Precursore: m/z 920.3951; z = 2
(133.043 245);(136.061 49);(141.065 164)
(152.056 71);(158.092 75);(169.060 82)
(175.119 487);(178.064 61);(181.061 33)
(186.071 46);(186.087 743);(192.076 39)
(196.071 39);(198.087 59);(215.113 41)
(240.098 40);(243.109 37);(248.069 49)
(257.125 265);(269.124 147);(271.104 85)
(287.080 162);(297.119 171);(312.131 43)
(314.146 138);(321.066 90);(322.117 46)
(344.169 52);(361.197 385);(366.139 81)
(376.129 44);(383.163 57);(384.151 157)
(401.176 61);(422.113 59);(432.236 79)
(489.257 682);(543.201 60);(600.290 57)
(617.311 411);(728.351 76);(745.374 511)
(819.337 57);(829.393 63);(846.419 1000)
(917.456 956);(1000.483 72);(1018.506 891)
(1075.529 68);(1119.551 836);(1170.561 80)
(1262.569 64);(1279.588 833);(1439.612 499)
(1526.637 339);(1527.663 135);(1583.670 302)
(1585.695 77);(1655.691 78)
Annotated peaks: 175.119 y1 +R, 361.197 y2 +W, 432.236 y3 +A, 489.257 y4 +G, 617.311 y5 +Q, 745.374 y6 +Q, 846.419 y7 +T, 917.456 y8 +A, 1018.506 y9 +T, 1119.551 y10 +T, 1279.588 y11 +C[Carbamidomethyl], 1439.612 y12 +C[Carbamidomethyl], 1526.637 y13 +S, 1583.670 y14 +G, 186.087 b2 +AN, 257.125 b3 +A, 314.146 b4 +G, 401.176 b5 +S, 344.169 y2-NH3, 600.290 y5-NH3, 728.351 y6-NH3, 829.393 y7-NH3, 1000.483 y9-H2O, 1262.569 y11-NH3, 819.337 y15-NH3^2, 169.060 b2-NH3, 240.098 b3-NH3, 297.119 b4-NH3, 383.163 b5-H2O, 384.151 b5-NH3, 543.201 b6-H2O, 158.092 a2, 243.109 int. NAG, 248.069 int. SC[Carbamidomethyl], 321.066 int. C[Carbamidomethyl]C[Carbamidomethyl], 376.129 int. AGSC[Carbamidomethyl], 422.113 int. C[Carbamidomethyl]C[Carbamidomethyl]T, 133.043 Imm-C(cam)
Leading candidate: ANAGSC[Carbamidomethyl]C[Carbamidomethyl]TTATQQGAWR
Confidence: 99%
Other candidates: none in contention
Modified residues: carbamidomethylation on C6 and carbamidomethylation on C7
Elemental formula: C72H114N26O27S2
Theoretical neutral mass: 1838.7788 Da
Error: -1.7 ppm
Explained intensity: 87%
Neutral mass: 1838.776 Da
Stretches of unproven order: A1-N2

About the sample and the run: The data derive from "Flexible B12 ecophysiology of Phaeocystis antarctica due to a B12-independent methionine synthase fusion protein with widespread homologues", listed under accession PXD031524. The sample comes from Phaeocystis antarctica. Digestion enzyme: trypsin. Acquired on Q Exactive.